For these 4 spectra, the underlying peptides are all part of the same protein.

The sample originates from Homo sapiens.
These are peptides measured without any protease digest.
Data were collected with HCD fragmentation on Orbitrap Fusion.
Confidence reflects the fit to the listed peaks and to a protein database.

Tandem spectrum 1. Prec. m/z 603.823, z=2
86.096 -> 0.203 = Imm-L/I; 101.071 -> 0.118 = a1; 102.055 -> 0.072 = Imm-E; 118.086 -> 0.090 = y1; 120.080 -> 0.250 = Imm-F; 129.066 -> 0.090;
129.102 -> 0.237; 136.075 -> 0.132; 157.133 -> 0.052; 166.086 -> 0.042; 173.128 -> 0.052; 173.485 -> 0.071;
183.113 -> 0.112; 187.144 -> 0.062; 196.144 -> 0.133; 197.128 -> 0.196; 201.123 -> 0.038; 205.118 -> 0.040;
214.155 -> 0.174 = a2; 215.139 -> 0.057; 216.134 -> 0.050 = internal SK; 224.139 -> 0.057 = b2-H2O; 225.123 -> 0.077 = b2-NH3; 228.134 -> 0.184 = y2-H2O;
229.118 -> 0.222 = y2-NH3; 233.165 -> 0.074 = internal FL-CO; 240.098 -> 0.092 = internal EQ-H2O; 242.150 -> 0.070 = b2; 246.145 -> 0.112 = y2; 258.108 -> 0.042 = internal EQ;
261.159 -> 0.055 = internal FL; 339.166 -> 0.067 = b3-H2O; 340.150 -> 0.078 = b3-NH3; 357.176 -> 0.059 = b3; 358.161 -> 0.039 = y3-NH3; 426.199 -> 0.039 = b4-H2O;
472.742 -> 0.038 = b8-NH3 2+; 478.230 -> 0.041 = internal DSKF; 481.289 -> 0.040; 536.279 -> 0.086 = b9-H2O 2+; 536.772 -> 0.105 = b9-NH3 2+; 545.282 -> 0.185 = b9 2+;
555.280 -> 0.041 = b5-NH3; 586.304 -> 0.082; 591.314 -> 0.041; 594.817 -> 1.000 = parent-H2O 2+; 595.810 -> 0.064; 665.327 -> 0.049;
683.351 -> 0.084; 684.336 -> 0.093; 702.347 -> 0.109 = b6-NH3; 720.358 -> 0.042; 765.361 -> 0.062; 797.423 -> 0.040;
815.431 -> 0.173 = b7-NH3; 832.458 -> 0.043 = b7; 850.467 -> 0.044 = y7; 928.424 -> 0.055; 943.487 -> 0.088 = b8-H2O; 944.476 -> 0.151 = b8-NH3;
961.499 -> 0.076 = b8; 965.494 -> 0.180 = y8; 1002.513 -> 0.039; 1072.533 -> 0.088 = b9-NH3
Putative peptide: QLDSKFLEQV (99%)

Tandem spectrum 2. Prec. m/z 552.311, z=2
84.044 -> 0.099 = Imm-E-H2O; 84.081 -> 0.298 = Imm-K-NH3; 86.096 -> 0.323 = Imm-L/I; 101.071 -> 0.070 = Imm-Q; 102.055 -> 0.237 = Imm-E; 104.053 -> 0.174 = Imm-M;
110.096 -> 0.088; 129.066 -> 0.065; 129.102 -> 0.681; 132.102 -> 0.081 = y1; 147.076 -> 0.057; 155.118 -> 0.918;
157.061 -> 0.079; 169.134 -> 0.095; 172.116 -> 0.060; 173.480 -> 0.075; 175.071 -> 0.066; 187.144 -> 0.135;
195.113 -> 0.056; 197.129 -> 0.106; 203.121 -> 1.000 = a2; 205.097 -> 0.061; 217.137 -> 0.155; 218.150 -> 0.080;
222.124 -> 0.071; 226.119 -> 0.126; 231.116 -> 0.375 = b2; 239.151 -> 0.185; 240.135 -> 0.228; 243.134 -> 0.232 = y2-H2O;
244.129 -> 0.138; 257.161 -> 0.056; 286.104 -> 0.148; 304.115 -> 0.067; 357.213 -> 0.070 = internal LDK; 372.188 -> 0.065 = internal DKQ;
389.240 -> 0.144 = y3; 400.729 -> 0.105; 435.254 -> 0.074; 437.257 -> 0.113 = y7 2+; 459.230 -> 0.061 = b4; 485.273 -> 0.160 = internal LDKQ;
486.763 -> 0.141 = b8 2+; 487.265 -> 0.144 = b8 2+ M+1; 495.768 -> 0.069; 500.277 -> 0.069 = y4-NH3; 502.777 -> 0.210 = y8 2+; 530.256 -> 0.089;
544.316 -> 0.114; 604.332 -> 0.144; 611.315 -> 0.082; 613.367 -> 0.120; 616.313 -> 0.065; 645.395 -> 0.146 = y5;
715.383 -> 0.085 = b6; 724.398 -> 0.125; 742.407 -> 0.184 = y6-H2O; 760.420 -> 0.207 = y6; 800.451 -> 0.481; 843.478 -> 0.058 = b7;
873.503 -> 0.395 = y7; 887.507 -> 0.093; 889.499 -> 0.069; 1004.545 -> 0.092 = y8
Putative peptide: VMLDKQKEL (99%)

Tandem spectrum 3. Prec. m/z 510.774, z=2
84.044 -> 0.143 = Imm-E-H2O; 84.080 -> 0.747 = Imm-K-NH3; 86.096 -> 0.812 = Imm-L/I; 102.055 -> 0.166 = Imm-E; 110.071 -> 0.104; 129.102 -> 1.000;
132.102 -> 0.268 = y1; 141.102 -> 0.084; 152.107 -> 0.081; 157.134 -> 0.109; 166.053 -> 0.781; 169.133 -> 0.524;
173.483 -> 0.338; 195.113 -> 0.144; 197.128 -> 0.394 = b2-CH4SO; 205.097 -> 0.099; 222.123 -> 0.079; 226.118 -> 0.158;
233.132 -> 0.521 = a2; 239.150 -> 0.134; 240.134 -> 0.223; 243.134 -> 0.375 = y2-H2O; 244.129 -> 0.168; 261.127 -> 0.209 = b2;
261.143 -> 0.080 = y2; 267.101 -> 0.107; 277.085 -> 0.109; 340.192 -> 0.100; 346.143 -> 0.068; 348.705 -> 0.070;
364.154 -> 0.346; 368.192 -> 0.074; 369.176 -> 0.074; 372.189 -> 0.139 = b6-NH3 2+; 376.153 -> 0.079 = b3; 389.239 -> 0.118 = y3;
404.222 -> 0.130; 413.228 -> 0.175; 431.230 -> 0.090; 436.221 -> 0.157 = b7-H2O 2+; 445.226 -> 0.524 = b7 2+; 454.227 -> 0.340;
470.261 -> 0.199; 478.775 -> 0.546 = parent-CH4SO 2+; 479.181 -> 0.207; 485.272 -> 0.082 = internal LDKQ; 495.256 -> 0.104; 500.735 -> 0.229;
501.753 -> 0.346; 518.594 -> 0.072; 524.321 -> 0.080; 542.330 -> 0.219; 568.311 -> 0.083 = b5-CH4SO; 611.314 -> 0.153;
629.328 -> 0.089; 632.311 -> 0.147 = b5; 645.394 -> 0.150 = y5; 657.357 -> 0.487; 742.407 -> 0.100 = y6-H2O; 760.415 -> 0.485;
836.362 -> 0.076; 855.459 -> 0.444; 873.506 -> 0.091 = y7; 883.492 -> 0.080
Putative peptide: M(+15.99)LDKQKEL (99%)
Apparently also in the isolation window: KLNSVDPTM(+15.99), charge 2, m/z 510.76; its peaks: y1 166.053, y2 267.101, y3 364.154, y4 479.181, b5 542.330, b6 657.357, b8 855.459

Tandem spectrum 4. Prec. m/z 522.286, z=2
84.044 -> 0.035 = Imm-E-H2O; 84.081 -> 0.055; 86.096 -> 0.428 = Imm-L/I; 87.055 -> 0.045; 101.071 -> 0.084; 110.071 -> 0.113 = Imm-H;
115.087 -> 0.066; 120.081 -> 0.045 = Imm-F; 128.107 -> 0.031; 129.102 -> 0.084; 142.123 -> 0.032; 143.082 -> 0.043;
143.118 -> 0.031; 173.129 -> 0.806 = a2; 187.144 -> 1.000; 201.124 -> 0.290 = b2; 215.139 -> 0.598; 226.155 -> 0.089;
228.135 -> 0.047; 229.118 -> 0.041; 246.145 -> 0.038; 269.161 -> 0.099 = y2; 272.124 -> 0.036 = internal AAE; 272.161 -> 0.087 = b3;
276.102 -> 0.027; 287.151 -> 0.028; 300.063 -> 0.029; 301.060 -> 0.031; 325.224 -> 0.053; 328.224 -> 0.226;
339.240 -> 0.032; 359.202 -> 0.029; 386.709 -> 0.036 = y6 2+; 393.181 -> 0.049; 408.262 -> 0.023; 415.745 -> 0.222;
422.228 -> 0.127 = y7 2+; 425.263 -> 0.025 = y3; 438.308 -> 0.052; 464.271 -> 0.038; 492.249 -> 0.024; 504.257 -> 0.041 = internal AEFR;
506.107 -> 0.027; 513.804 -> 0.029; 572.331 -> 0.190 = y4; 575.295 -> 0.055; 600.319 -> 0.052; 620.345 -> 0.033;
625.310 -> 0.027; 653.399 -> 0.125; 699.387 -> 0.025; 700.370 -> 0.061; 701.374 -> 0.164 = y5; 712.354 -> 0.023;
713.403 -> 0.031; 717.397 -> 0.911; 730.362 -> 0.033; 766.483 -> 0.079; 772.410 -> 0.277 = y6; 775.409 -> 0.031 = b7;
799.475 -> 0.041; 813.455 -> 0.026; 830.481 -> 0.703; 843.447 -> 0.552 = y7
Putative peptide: SLAAEFRHL (99%)
Apparently also in the isolation window: TILPKVM(+15.99)QV, charge 2, m/z 522.81; its peaks: b2 215.139, y2 246.145, b3 328.224, y3 393.181, y4 492.249, y5 620.345, y6 717.397, b7 799.475, y7 830.481

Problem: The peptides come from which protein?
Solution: Signal transducer and activator of transcription 1-alpha/beta (STAT1, P42224).

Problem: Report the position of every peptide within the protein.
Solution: QLDSKFLEQV (9-18), VMLDKQKEL (134-142), MLDKQKEL (135-142), SLAAEFRHL (399-407).

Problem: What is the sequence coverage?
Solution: Coverage: 28 of 750 residues, 4%.